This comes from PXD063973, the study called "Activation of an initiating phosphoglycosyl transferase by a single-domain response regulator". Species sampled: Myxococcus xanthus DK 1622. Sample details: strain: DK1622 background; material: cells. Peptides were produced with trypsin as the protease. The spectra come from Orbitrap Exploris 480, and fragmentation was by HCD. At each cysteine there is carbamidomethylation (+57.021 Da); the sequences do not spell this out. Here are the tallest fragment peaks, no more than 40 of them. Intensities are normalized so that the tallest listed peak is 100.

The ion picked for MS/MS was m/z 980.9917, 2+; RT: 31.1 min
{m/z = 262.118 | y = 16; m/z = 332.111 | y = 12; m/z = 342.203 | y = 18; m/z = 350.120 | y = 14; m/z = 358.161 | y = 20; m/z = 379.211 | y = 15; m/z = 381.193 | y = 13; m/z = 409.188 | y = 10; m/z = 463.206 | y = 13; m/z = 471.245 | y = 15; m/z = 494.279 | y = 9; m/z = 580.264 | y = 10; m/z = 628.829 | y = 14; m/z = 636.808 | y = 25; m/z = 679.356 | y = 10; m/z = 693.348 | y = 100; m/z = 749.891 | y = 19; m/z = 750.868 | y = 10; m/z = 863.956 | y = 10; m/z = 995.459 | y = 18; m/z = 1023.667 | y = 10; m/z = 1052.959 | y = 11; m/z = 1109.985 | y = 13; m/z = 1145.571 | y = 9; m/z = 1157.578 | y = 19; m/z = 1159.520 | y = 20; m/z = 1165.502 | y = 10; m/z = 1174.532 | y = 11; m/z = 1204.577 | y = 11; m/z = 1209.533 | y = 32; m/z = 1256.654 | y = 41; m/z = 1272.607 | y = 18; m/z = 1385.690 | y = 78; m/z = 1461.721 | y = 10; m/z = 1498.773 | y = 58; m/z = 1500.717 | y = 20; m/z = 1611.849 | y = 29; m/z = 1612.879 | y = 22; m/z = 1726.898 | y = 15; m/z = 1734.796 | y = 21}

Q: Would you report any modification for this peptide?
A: Nope.

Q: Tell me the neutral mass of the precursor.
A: Multiplying (m/z − 1.00728) by 2 gives a neutral mass of 1959.969 Da.

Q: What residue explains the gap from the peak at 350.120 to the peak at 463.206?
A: Spacing 113.086 -> leucine or isoleucine (L/I), residue mass 113.084.

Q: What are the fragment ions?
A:
332.111: y3-H2O+
342.203: internal VEL
350.120: y3+
358.161: internal EVE
463.206: y4+
471.245: internal EVEL
628.829: b12++
693.348: b13++
749.891: b14++
863.956: b16++
1157.578: b11+
1204.577: y10+
1256.654: b12+
1385.690: b13+
1461.721: y13+
1498.773: b14+
1611.849: b15+
1726.898: b16+
1734.796: y16+

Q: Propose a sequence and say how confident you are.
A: LISDASAVRDEVELLDES (firm)

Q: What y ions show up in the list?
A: y3, y4, y10, y13 and y16.

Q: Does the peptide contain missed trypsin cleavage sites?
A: 1: after R9.

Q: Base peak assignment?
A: m/z 693.348 is identified as b13++, representing the first 13 residues (LISDASAVRDEVE), charge 2+.